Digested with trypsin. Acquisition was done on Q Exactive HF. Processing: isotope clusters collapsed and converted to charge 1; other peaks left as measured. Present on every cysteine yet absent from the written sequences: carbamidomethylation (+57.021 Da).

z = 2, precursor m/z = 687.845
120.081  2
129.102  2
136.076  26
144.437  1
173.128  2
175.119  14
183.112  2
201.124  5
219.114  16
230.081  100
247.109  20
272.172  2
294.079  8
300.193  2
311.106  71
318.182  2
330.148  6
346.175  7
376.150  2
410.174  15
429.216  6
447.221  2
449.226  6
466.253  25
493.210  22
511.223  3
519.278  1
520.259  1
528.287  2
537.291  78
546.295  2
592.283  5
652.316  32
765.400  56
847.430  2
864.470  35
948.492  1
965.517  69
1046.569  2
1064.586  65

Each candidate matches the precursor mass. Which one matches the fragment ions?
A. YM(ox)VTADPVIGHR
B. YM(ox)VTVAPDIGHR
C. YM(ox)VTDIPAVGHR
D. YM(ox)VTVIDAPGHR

Answer D: YM(ox)VTVIDAPGHR.

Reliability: high, 99%
Peak assignments: immonium Y at 136.076, int VT-CO at 173.128, y1 at 175.119, int VT-H2O at 183.112, int VT at 201.124, b2-CH4SO at 247.109, int VTV at 300.193, b2 at 311.106, b3-CH4SO at 346.175, b3 at 410.174, b4-CH4SO at 447.221, y4-NH3 at 449.226, y4 at 466.253, b4-H2O at 493.210, b4 at 511.223, y5-NH3 at 520.259, y5 at 537.291, b5-CH4SO at 546.295, b5-H2O at 592.283, y6 at 652.316, y7 at 765.400, y8 at 864.470, y9-NH3 at 948.492, y9 at 965.517, y10-H2O at 1046.569, y10 at 1064.586